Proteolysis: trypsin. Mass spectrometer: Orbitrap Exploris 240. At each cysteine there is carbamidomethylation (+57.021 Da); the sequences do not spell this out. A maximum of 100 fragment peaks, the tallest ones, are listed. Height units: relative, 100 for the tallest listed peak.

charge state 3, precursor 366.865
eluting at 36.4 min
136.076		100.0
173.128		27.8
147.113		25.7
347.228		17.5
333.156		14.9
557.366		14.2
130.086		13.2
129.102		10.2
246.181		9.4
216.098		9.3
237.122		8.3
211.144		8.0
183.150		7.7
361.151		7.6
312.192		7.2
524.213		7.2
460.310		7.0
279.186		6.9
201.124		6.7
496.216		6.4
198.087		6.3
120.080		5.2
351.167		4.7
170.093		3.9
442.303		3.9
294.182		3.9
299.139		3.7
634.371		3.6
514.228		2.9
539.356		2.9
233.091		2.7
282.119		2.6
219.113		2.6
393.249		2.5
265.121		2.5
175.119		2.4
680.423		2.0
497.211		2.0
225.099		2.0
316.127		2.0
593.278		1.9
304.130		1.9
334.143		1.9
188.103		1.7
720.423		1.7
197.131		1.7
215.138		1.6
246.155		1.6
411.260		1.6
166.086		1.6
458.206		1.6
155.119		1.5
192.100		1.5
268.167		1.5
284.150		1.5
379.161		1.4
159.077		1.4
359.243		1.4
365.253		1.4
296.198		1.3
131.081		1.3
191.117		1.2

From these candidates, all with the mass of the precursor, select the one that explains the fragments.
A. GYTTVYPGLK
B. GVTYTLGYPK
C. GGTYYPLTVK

Answer: C
Matched b and y ions stand at 1 for A, 1 for B and 9 for C.

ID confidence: high, 99%
Labelled peaks: {"129.10": "y1-H2O", "130.09": "y1-NH3", "131.08": "int GT-CO", "136.08": "imm. Y", "147.11": "y1", "159.08": "int GT", "173.13": "int TV-CO", "183.15": "int PL-CO", "188.10": "a3", "198.09": "b3-H2O", "201.12": "int TV", "211.14": "int PL", "215.14": "int LT", "216.10": "b3", "246.18": "y2", "279.19": "y5^2+", "294.18": "int PLT-H2O", "312.19": "int PLT", "347.23": "y3", "351.17": "a4", "361.15": "b4-H2O", "379.16": "b4", "411.26": "int PLTV", "442.30": "y4-H2O", "460.31": "y4", "524.21": "b5-H2O", "539.36": "y5-H2O", "557.37": "y5", "720.42": "y6"}